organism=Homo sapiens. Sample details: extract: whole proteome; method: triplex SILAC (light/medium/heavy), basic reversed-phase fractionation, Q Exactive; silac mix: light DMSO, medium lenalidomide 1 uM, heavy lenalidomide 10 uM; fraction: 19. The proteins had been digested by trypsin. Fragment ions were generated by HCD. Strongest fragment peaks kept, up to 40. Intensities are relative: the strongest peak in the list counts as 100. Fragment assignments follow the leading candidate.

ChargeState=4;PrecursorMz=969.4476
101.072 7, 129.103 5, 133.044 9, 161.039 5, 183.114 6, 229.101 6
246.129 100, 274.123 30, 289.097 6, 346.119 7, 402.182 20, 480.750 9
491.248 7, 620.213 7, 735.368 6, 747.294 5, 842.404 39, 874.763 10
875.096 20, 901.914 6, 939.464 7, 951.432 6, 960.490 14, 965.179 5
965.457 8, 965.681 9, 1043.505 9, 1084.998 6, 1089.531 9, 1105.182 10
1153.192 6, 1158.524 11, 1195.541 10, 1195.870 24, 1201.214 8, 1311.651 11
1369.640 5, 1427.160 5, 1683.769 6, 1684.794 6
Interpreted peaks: 491.25: y4, 246.13: y4²⁺, 735.37: y6 +ML, 960.49: y8 +PQ, 480.75: y8²⁺, 1089.53: y9 +E, 1683.77: y15, 842.40: y15²⁺, 1085.00: y19²⁺, 1311.65: y23²⁺, 874.76: y23³⁺, 951.43: y25³⁺ +DD, 1043.51: y27³⁺ +YL, 1105.18: y29³⁺ +GQ, 1158.52: y30³⁺ +C(cam), 1201.21: y31³⁺ +Q, 274.12: b2 +C(cam)I, 402.18: b3 +Q, 747.29: b6 +C(cam)GQ, 129.10: y1-H2O, 901.91: y16-H2O²⁺, 133.04: a1, 965.18: precursor-NH3⁴⁺, 289.10: QC(cam) internal, 346.12: QC(cam)G internal, 101.07: imm Q, 875.10: y23³⁺ iso1
Peptide candidates: {"C(cam)IQC(cam)GQYLDDPDLKYGQHPPDAVDEPQMLTNEK": "90%"}
PTMs: carbamidomethylation on C1 and carbamidomethylation on C4
Chemical formula: C165H252N44O58S3
Calculated mass: 3873.7284 Da
Source protein: DNA (cytosine-5)-methyltransferase 1 (DNMT1, P26358)
Neutral mass: 3873.761 Da
Order taken from the database: C1-I2, G5-Q6, Y7-L8, P11-K14, Y15-H18, P19-D24, P26-Q27, M28-L29, T30-K33